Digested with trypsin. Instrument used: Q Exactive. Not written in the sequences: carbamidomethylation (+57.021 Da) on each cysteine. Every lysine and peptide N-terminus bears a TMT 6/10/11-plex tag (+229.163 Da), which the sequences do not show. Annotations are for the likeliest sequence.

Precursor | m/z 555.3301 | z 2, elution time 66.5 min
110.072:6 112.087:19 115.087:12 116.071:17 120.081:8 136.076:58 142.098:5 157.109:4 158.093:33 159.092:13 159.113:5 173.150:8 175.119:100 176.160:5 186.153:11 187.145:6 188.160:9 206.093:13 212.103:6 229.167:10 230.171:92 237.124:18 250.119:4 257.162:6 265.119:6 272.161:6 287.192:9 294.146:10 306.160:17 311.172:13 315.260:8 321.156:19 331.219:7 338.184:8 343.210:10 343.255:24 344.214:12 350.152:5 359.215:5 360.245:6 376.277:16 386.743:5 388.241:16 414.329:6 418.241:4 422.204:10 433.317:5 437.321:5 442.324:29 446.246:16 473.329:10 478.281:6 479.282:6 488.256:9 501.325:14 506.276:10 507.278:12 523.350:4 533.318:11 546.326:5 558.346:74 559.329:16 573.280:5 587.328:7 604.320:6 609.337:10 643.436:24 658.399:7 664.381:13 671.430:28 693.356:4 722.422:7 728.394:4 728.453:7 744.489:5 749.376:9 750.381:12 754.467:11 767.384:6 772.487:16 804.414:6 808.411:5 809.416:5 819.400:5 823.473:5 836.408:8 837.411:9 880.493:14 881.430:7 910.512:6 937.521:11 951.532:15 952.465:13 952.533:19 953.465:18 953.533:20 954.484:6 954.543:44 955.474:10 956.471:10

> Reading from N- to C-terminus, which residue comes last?
R (arginine).

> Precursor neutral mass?
(m/z − 1.00728) × 2 = 1108.646 Da.

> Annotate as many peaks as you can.
mz,ion
175.119,y1 +R
338.184,y2 +Y
609.337,y5 +GIT
722.422,y6 +I
823.473,y7 +T
287.192,b1 +G
388.241,b2 +T
501.325,b3 +I
558.346,b4 +G
671.430,b5 +I
157.109,y1-H2O
158.093,y1-NH3
321.156,y2-NH3
422.204,y3-NH3
754.467,b6-H2O
360.245,a2
473.329,a3
643.436,a5
546.326,parent-H2O²⁺
272.161,int(TIG)
112.087,Imm-R-NH3
136.076,Imm-Y
230.171,tag ion

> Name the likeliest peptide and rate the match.
GTIGITYR (prob. 0.99)

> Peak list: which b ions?
b1, b2, b3, b4 and b5.

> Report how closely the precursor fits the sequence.
Against the calculated m/z of 555.3295, the error is +1.2 ppm.